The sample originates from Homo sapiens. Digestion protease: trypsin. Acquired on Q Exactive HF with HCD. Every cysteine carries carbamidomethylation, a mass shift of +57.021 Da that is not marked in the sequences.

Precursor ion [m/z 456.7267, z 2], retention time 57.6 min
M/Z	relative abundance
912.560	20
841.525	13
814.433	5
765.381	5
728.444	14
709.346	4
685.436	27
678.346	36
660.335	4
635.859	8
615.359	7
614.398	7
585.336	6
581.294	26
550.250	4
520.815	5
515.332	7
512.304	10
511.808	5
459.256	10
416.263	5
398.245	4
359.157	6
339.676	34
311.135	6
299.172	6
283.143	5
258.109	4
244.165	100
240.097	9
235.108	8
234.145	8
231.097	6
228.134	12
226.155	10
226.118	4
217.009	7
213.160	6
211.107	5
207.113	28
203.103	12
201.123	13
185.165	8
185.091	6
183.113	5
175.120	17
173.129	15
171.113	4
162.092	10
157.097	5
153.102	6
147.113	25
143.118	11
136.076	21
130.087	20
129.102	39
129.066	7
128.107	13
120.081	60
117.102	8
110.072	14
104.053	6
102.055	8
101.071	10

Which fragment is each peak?
- imm(F), 120.08
- y1-H2O, 129.10
- y1-NH3, 130.09
- imm(Y), 136.08
- y1, 147.11
- a2, 207.11
- y2, 234.15
- b2, 235.11
- y6 2+, 339.68
- y5, 581.29
- y6-H2O, 660.34
- y6, 678.35
- y7, 765.38

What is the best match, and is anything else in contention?
FSPPSYSK (prob. 0.99)
Likely interfering peptide: VTEQALLRPQSK/3 at m/z 457.26, with b2 201.12, y4 459.26, y5 615.36, y6 728.44, y7 841.53, y8 912.56